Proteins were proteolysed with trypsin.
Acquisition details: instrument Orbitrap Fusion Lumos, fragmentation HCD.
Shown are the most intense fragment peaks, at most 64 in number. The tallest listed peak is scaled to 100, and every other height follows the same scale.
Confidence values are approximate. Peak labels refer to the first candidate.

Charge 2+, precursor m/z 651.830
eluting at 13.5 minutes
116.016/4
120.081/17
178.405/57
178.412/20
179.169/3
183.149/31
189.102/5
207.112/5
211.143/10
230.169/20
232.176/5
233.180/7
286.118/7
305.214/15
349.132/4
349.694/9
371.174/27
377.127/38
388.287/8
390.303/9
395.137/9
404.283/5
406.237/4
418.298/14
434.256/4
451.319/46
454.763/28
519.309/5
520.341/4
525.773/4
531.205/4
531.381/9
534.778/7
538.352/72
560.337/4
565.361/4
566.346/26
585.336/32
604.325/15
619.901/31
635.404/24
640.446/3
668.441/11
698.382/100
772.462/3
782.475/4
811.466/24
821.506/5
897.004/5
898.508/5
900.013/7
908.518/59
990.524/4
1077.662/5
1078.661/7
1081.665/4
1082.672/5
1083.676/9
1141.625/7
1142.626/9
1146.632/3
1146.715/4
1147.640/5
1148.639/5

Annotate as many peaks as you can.
120.081,imm. F
183.149,int. PL-28
207.112,a2
211.143,int. PL
305.214,cleaved tag
371.174,int. C(+57.02)PL
377.127,b3-18
395.137,b3
406.237,y4^2
451.319,y1
454.763,y5^2
520.341,y2-18
525.773,y6-18^2
531.205,int. C(+57.02)PLC(+57.02)
534.778,y6^2
538.352,y2
698.382,y3
811.466,y4
908.518,y5

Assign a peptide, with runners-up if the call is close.
FSC(+57.02)PLC(+57.02)SK(+304.21) [0.99]